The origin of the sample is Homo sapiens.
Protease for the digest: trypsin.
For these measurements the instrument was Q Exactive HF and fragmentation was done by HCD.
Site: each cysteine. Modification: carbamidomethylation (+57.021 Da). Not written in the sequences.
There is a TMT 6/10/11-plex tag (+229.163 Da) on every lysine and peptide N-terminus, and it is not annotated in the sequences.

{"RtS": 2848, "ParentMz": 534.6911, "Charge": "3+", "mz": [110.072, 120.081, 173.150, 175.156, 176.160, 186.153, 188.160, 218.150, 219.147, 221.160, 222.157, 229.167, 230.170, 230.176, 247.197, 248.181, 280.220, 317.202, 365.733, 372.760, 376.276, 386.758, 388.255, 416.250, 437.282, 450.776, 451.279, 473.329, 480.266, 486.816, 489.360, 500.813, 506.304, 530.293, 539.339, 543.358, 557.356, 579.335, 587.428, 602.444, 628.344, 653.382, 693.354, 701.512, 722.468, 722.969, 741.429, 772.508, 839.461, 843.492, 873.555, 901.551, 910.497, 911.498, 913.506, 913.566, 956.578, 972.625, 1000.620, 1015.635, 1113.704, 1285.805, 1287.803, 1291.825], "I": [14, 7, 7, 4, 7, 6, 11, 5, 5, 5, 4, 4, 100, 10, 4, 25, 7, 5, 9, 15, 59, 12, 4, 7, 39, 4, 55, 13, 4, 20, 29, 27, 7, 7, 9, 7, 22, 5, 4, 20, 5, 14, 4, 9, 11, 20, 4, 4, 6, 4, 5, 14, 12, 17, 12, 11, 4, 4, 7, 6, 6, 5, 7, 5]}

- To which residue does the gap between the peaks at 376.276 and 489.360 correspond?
  It works out to 113.084, which fits leucine or isoleucine (L/I) (residue mass 113.084).

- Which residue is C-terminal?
  Lysine, i.e. K.

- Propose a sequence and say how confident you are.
  KGQEVLIK
ID confidence: 99%

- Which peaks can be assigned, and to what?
  230.170 = cleaved tag, 376.276 = y1, 386.758 = b3^2, 451.279 = b4^2, 489.360 = y2, 500.813 = b5^2, 557.356 = b6^2, 587.428 = b1, 602.444 = y3, 701.512 = y4, 772.508 = b3, 873.555 = a4, 901.551 = b4, 972.625 = a5, 1000.620 = b5, 1015.635 = y7, 1113.704 = b6

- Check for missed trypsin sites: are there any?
  After K1; 1 in total.

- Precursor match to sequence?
  The calculated m/z equals 534.6901; accordingly, the error equals +1.9 ppm.

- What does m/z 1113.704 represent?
  m/z 1113.704 is due to b6, that is, the first 6 residues (KGQEVL), charge 1+.